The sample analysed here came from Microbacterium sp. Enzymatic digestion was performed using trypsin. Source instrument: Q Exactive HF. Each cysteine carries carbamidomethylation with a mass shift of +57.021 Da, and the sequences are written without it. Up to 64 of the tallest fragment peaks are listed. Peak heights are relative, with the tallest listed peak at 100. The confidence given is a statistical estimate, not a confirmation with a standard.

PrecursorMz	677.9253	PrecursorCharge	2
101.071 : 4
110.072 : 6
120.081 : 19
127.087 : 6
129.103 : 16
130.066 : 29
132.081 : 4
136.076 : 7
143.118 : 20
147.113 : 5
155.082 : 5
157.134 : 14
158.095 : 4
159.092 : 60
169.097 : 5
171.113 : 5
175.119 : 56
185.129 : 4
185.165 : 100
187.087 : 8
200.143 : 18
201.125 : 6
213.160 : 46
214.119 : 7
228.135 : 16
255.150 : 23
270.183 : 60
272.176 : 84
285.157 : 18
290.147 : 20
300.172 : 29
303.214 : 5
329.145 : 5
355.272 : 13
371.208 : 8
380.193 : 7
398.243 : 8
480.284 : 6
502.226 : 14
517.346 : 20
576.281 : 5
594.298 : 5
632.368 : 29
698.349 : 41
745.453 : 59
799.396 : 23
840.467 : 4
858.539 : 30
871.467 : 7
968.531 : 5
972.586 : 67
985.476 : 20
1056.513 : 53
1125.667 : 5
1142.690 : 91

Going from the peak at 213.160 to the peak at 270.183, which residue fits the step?
The two peaks differ by 57.023; this matches glycine (G), residue mass 57.021.

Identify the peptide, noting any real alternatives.
VLGLNLLDTIKR
Match confidence: secure, 99%
Other possibilities: n/a

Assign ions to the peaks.
143.118 (int. LG-CO), 158.095 (y1-NH3), 171.113 (int. LG), 175.119 (y1), 185.165 (a2), 213.160 (b2), 228.135 (int. LN), 270.183 (b3), 285.157 (int. GLN), 303.214 (y2), 398.243 (int. LGLN), 480.284 (b5-NH3), 517.346 (y4), 632.368 (y5), 745.453 (y6), 858.539 (y7), 972.586 (y8), 1125.667 (y10-NH3), 1142.690 (y10)
Probable second peptide in the scan: WIAWTPVPDDR [z=2] - 290.147 (y2), 300.172 (b2), 371.208 (b3), 502.226 (y4), 698.349 (y6), 799.396 (y7), 985.476 (y8), 1056.513 (y9)